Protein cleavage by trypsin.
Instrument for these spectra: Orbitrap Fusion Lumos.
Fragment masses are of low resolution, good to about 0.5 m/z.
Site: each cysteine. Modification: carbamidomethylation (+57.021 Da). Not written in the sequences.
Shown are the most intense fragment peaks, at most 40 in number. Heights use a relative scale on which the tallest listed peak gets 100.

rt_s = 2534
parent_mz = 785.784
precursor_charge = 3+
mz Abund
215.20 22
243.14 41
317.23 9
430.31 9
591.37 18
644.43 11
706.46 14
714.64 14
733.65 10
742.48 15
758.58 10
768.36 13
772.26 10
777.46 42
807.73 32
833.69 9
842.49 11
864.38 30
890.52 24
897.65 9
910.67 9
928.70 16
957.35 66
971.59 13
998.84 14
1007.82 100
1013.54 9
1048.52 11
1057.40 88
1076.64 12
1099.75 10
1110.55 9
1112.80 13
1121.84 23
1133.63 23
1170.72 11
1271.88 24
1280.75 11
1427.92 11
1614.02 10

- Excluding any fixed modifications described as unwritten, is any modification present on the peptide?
  No modifications to list.

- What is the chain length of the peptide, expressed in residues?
  23 residues in total.

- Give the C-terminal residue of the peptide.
  The residue is lysine (K).

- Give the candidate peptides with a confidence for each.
  - IEVTGELGEGVTAKDVILTIIGK [secure]

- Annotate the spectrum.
  215.20 -> a2+ | 243.14 -> b2+ | 317.23 -> y3+ | 430.31 -> y4+ | 644.43 -> y6+ | 714.64 -> y14++ | 742.48 -> b7+ | 807.73 -> y16++ | 864.38 -> y17++ | 928.70 -> y18++ | 957.35 -> y19++ | 971.59 -> y9+ | 998.84 -> y20-H2O++ | 1007.82 -> y20++ | 1057.40 -> y21++ | 1076.64 -> b21++ | 1099.75 -> y10+ | 1112.80 -> y22-H2O++ | 1121.84 -> y22++ | 1170.72 -> y11+ | 1271.88 -> y12+ | 1427.92 -> y14+ | 1614.02 -> y16+

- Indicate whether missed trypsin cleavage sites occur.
  1, namely after K14.

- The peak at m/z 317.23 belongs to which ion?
  Peak m/z 317.23 -> y3+: the last 3 residues (IGK), charge 1+.

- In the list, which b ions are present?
  b2, b7 and b21.